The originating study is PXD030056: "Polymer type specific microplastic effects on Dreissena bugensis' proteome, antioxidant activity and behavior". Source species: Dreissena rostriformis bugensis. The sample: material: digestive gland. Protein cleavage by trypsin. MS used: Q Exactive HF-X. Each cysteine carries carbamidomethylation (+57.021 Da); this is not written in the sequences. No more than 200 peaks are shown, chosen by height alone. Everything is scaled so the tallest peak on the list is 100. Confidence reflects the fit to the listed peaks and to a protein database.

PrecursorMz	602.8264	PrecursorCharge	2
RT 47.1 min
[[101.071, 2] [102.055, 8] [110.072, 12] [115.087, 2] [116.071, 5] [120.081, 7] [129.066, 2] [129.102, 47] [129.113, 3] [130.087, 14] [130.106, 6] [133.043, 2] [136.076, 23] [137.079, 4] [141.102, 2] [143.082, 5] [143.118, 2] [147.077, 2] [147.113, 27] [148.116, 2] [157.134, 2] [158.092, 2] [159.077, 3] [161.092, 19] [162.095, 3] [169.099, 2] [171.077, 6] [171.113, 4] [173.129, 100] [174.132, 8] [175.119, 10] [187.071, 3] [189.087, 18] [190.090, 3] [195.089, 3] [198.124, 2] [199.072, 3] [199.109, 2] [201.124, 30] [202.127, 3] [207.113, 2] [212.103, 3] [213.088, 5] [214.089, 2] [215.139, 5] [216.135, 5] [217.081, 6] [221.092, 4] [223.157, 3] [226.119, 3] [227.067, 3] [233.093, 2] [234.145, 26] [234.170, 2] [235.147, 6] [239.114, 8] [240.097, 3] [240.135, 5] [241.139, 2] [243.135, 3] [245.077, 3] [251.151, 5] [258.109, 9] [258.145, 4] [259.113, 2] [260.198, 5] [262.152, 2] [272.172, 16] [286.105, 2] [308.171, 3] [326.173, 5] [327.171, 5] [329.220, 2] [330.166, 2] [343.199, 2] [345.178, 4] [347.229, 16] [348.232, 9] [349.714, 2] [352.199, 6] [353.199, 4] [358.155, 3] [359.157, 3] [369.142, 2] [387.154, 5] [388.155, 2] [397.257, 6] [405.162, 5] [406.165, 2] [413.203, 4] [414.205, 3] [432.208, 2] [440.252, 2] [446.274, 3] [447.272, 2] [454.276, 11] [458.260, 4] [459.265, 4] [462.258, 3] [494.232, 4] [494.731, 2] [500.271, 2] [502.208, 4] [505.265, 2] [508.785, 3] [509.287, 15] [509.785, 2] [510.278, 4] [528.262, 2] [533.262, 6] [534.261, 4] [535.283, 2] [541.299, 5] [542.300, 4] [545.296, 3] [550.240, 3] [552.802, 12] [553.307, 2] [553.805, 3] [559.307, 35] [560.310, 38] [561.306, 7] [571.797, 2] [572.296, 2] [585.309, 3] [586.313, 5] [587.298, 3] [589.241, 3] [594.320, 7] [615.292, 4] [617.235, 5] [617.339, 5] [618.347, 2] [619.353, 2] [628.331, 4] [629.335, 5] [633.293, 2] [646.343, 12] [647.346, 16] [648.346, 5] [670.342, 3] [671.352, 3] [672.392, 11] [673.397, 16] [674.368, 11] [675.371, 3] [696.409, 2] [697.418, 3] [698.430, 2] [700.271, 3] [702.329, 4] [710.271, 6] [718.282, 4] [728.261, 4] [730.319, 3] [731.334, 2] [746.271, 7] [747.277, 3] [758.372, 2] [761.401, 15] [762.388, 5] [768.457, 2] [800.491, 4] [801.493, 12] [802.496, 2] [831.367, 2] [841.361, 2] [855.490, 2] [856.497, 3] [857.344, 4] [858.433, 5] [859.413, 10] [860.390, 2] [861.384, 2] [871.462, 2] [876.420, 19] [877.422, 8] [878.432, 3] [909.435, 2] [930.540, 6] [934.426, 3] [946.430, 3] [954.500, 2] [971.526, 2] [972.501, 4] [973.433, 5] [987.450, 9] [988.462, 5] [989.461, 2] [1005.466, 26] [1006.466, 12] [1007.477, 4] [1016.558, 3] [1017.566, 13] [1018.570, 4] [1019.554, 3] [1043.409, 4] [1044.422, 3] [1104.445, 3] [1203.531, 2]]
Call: TSSEKIPDLSK
Confidence: 99%
Mods: none; Molecular formula: C51H89N13O20; Theoretical neutral mass: 1203.6347 Da; Bonds covered: 8 of 10; From protein: Uncharacterized protein (DPMN_153281, A0A9D4J852); Protein positions: 108-118; Observed mass: 1203.638 Da
What each peak is: immonium E at 102.055, y1-H2O at 129.102, y1-NH3 at 130.087, y1-H2O isotope at 130.106, y1 at 147.113, y1 isotope at 148.116, a2 at 161.092, a2 isotope at 162.095, b2-H2O at 171.077, b2 at 189.087, b2 isotope at 190.090, y2-H2O at 216.135, y2 at 234.145, y2 isotope at 235.147, b3-H2O at 258.109, b3-H2O isotope at 259.113, IPD internal at 326.173, y3-H2O at 329.220, SEK internal at 345.178, y3 at 347.229, b4-H2O at 387.154, b4-H2O isotope at 388.155, b4 at 405.162, b4 isotope at 406.165, PDLS internal at 413.203, SSEK internal at 432.208, SEKI internal at 458.260, y4 at 462.258, y9-NH3++ at 500.271, a5 at 505.265, y9++ at 508.785, b5 at 533.262, b5 isotope at 534.261, y5-H2O at 541.299, y5 at 559.307, precursor-NH3++ at 594.320, a6 at 618.347, b6-H2O at 628.331, b6 at 646.343, y6 at 672.392, y7 at 800.491, b8 at 858.433, y9 at 1016.558